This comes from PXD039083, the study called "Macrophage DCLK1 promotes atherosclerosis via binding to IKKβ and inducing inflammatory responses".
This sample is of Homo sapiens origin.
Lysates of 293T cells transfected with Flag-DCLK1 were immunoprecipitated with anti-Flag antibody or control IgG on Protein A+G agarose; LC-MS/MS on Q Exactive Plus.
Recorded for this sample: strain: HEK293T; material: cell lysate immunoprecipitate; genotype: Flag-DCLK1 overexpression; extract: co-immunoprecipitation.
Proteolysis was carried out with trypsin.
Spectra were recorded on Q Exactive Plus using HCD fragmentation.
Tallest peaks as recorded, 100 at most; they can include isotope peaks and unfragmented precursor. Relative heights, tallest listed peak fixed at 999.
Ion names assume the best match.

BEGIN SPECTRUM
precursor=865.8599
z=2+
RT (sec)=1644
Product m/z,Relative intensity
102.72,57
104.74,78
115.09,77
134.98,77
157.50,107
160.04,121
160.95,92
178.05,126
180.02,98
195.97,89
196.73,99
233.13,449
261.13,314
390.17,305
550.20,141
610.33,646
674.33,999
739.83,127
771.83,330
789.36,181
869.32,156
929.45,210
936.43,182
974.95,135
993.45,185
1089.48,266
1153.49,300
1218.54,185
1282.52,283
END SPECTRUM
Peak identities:
int. PYE	390.17
int. PYEC[Carbamidomethyl]	550.20
y6-64	610.33
y6	674.33
y7	789.36
y9-64	929.45
y8	936.43
y9	993.45
y10-64	1089.48
y10	1153.49
y11	1282.52
What it could be:
1. STPYEC[Carbamidomethyl]GFDPM[Oxidation]SPAR, 99%
Chemical formula: C73H107N19O26S2
Precursor error: -1.4 ppm
Explained intensity: 58%
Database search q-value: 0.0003
From protein: NADH-ubiquinone oxidoreductase chain 3 (MT-ND3, P03897)
Species: Homo sapiens